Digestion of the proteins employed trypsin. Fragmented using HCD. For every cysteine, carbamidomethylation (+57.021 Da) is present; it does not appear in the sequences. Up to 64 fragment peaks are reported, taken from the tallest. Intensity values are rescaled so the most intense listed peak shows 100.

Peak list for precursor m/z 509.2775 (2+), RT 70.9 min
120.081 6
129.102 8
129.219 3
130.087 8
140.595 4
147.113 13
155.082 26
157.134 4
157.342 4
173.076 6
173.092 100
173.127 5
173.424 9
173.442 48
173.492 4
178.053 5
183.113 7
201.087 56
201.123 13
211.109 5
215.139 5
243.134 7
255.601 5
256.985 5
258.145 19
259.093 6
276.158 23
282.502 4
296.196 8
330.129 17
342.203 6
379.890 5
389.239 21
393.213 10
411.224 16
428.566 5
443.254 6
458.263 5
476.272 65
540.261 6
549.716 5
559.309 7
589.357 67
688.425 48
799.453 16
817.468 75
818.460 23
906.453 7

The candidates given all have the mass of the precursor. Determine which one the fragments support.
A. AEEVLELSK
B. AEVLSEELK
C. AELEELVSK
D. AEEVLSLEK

Pick D, AEEVLSLEK.

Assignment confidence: 0.99
Peak annotations:
y1-H2O 129.102
y1-NH3 130.087
y1 147.113
a2 173.092
internal LS-CO 173.127
internal LS-H2O 183.113
b2 201.087
internal LS 201.123
internal LE-CO 215.139
internal LE 243.134
y2-H2O 258.145
internal EE 259.093
y2 276.158
b3 330.129
internal EVL 342.203
y3 389.239
internal LSLE 443.254
y4-H2O 458.263
y4 476.272
y5 589.357
y6 688.425
y7-H2O 799.453
y7 817.468